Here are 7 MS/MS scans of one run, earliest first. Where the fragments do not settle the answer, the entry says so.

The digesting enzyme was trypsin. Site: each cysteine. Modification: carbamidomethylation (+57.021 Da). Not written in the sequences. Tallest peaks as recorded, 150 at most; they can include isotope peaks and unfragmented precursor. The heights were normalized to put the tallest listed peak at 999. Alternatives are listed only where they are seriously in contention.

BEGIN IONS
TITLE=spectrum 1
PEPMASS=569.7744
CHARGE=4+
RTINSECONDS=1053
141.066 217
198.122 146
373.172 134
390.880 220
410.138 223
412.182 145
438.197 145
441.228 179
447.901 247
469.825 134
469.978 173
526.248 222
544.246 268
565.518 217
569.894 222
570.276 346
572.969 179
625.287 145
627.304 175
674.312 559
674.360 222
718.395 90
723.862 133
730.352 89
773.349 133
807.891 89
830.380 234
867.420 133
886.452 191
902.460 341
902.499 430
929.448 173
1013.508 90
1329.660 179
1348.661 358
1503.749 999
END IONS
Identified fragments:
y6	718.395
y8 +PS	902.460
y13^2	723.862
y14 +G	1503.749
b6	544.246
b8 +TQ	773.349
b9 +G	830.380
b10 +V	929.448
y9-17	1013.508
y12-18	1329.660
y15-17^2	807.891
prec-17^4	565.518
Assignment: ADGNSVTQGVDTTQPSKQSNNK
Assignment confidence: 0.90
Competing matches: nothing close
Order not fixed by the main ion series: A1-V6, T7-Q8, D11-Q14, P15-S16, K17-K22

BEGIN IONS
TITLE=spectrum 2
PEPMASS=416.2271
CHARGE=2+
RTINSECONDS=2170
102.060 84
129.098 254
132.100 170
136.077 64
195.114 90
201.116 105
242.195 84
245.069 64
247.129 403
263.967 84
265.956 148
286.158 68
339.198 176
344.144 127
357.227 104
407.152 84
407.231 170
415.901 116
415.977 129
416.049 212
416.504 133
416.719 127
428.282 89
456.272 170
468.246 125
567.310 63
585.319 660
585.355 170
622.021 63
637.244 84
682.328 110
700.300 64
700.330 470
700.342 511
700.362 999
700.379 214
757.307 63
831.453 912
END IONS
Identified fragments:
y1 +I	132.100
y2 +D	247.129
b5	585.319
b6 +D	700.342
b3-18	339.198
b5-18	567.310
b6-18	682.328
internal DVE	344.144
Assignment: KLDVEDI
Assignment confidence: 0.55
Competing matches: nothing close

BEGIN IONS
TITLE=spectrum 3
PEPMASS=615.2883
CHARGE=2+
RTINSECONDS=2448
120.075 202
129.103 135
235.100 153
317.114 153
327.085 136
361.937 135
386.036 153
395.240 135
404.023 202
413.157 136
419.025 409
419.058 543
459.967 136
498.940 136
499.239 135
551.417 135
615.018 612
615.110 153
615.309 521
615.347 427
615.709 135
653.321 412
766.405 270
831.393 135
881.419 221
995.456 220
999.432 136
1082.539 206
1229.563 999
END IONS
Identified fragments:
y5	653.321
y6 +I	766.405
y7 +D	881.419
y8 +N	995.456
y1-18	129.103
prec	1229.563
Assignment: FSNDIEEFTK
Assignment confidence: 0.90
Competing matches: nothing close
Order not fixed by the main ion series: F1-S2, E6-K10

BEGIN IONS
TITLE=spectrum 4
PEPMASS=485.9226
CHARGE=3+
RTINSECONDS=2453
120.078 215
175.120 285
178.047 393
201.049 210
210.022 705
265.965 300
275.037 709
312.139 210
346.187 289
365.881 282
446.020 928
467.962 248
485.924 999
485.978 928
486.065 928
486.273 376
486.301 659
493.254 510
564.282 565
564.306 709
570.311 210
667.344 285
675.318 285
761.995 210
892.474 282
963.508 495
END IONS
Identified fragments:
y1 +R	175.120
y3 +GN	346.187
y4 +F	493.254
y5 +A	564.282
b5	570.311
b6 +P	667.344
b8 +PQ	892.474
b9 +A	963.508
y6-17	675.318
prec^3	485.924
imm(F)	120.078
Assignment: FATHIPPQAFGNR
Assignment confidence: 0.99
Competing matches: nothing close
Order not fixed by the main ion series: F1-I5, P7-Q8, G11-N12

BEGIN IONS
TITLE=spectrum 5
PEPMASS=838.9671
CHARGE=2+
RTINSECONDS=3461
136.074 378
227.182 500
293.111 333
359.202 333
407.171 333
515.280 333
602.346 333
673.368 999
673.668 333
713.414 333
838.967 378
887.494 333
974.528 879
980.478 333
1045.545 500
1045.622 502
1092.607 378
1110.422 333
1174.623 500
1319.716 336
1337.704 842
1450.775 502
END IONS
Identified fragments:
y3 +PSR	359.202
y7	673.368
y9 +TL	887.494
y10 +S	974.528
y11 +A	1045.545
y12 +E	1174.623
y14 +IY	1450.775
prec^2	838.967
internal YE	293.111
imm(Y)	136.074
Assignment: LLIYEASTLASGVPSR
Assignment confidence: 0.90
Competing matches: nothing close
Order not fixed by the main ion series: I3-Y4, T8-L9, A10-V13, P14-R16

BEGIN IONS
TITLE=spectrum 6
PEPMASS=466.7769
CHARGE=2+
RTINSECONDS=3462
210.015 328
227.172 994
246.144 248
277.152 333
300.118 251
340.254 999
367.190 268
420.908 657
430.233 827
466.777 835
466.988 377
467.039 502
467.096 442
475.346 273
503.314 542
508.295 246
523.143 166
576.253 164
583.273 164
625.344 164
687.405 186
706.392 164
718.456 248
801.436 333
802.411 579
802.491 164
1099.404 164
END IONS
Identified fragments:
y2 +NI	246.144
b2 +IL	227.172
b3 +L	340.254
b4 +Y	503.314
b6 +PS	687.405
b7 +N	801.436
y5-17	576.253
internal LY	277.152
Assignment: ILLYPSNI
Assignment confidence: 0.98
Competing matches: nothing close
Order not fixed by the main ion series: P5-S6

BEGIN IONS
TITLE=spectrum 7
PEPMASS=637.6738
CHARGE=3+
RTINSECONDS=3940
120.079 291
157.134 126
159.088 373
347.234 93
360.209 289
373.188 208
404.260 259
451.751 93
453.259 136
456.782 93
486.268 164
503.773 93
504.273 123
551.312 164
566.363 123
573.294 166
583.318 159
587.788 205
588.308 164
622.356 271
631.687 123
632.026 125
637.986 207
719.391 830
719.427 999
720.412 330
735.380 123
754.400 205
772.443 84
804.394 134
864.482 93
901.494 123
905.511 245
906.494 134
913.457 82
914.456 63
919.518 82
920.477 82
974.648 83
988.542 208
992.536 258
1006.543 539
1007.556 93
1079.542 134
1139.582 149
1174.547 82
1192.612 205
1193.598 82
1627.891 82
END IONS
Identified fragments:
y3 +ISK	347.234
y5 +FG	551.312
y6 +A	622.356
y7^2 +P	360.209
y9 +SW	992.536
y10 +F	1139.582
y17^2	920.477
b10	1006.543
b10^2	503.773
b11 +W	1192.612
b8-18	754.400
b9-18	901.494
b11-18^2	587.788
a2	157.134
internal PAFG	373.188
imm(F)	120.079
Assignment: AIKLDSGSFSWPAFGISK
Assignment confidence: 0.90
Competing matches: nothing close
Order not fixed by the main ion series: I2-S8, F14-G15, I16-K18